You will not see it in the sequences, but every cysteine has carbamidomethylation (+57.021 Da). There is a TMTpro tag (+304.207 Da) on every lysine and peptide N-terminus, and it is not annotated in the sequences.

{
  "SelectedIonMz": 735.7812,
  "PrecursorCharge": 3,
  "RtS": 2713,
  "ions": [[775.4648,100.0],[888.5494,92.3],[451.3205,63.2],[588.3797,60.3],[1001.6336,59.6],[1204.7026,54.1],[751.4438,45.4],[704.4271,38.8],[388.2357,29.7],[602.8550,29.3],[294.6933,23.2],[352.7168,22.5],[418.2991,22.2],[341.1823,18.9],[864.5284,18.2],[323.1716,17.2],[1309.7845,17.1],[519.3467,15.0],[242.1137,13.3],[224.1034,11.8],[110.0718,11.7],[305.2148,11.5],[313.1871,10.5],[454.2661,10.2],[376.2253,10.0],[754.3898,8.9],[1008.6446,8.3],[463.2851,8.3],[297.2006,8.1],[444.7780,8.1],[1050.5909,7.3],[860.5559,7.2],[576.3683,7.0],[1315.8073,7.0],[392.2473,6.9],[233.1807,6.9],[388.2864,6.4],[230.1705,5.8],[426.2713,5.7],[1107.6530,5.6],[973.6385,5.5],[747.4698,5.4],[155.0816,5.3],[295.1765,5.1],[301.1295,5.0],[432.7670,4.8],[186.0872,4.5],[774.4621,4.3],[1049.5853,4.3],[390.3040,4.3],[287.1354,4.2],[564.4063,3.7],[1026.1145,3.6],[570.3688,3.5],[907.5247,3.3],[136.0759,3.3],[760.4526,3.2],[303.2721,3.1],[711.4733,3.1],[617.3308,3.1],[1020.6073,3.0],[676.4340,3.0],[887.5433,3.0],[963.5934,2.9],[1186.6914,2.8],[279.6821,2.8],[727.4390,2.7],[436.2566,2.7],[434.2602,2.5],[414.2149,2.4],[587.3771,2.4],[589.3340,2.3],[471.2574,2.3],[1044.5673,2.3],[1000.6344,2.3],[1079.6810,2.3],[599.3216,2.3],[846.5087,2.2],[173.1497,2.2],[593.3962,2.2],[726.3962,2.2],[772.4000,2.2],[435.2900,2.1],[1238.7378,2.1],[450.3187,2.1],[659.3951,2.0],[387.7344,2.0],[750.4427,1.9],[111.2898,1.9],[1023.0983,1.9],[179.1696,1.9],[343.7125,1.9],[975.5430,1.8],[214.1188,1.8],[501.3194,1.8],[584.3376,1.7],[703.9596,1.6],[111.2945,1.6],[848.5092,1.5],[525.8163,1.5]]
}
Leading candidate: LTGQALIPGSVIYHK [secure]
Modified residues: only the fixed ones
Formula: C90[13C]14H171N21[15N]4O26
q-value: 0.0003
Annotation:
ion	m/z
Imm-H	110.0718
Imm-Y	136.0759
internal PG	155.0816
internal GQ	186.0872
internal PGS-H2O	224.1034
internal PGS	242.1137
internal TGQ	287.1354
y2++	294.6933
internal YH	301.1295
tag ion	305.2148
internal QAL	313.1871
internal PGSV	341.1823
y3++	376.2253
a1	390.3040
internal IYH	414.2149
b1	418.2991
internal QALI	426.2713
y4++	432.7670
y1	451.3205
internal PGSVI	454.2661
b2	519.3467
y6++	525.8163
y2-H2O	570.3688
b3	576.3683
y2	588.3797
y8++	602.8550
internal PGSVIY	617.3308
y9++	659.3951
a4	676.4340
b4	704.4271
a5	747.4698
y3	751.4438
b5	775.4648
a6	860.5559
y4	864.5284
b6	888.5494
y5	963.5934
a7	973.6385
b7	1001.6336
y7	1107.6530
y8-H2O	1186.6914
y8	1204.7026

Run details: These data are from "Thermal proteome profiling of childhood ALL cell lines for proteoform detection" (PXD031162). The sample comes from Homo sapiens. Experimental condition: material: cells; health: childhood B cell precursor acute lymphoblastic leukemia; extract: soluble protein after heat treatment; fraction: 57. Enzyme: trypsin. These are HCD spectra acquired on Q Exactive HF.